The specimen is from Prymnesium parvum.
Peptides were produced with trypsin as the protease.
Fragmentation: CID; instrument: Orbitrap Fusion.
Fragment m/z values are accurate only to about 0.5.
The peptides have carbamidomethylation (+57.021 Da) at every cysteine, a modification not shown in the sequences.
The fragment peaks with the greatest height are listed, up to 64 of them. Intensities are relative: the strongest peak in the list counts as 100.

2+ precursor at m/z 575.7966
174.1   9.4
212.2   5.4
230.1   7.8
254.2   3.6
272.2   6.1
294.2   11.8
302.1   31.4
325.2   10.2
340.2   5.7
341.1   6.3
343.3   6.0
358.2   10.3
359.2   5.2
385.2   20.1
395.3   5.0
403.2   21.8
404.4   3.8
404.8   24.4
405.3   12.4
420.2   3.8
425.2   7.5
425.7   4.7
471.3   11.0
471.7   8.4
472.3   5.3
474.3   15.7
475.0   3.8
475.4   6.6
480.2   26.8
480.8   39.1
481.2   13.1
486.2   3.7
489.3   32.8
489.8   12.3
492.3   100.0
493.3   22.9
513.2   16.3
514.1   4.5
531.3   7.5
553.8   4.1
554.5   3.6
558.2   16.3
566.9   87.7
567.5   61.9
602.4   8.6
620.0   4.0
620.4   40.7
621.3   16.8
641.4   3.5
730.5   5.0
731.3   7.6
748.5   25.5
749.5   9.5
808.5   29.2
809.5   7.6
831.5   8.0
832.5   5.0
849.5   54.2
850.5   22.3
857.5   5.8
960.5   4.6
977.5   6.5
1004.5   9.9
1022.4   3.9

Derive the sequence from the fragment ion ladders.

Precursor neutral mass is 1149.579 Da (m/z 575.7966, charge state 2+).

y series, reading in from the C-terminus, initial value water plus a proton (19.018):
y2 294.2: +275.2 = possibly C(+57.02) + D, or F + K/Q, or K/Q + M(+15.99)
y3 395.3: +101.1 = T
y4 492.3: +97.0 = P
y5 620.4: +128.1 = K/Q
y6 748.5: +128.1 = K/Q
y7 849.5: +101.0 = T
y8 977.5: +128.0 = K/Q
Step from the last y ion to MH+: 173.1 = residues not identified by this step

For the b series, read from the N-terminus and start from a proton (1.007):
b(n) 174.1: +173.1 = residues not identified by this step
b(n) 302.1: +128.0 = K/Q
b(n) 403.2: +101.1 = T
b(n) 531.3: +128.1 = K/Q
b(n) 857.5: +326.2 = a mass that would fit Y + Y
b(n) 1004.5: +147.0 = F
Step from the last b ion to MH+ less water: 128.1 = K/Q

Result: <gap 173.1>(K/Q)T(K/Q)(K/Q)PTF(K/Q), incomplete where a mass is shown.

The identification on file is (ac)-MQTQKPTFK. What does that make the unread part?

- (ac)-M: calculated 173.051, observed 173.1
Calculated mass 1149.585 Da; observed 1149.579 Da.

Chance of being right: 99%
What each peak is: y4 at 492.3 | precursor-18^2+ at 566.9 | y7 at 849.5 | y5 at 620.4 | y8^2+ at 489.3 | b2 at 302.1 | y6 at 748.5 | y4 iso1 at 493.3 | y7 iso1 at 850.5 | b3 at 403.2 | b3-18 at 385.2 | y5 iso1 at 621.3 | b4-18 at 513.2 | y4-18 at 474.3 | y2 at 294.2 | b8 at 1004.5 | y6 iso1 at 749.5 | b1 at 174.1 | y5-18 at 602.4 | y7-18 at 831.5 | b4 at 531.3 | y8 at 977.5 | b7 at 857.5 | y6-18 at 730.5 | y3 at 395.3 | y8-17 at 960.5 | b4-18 iso1 at 514.1 | b3 iso1 at 404.4 | b5-18 at 641.4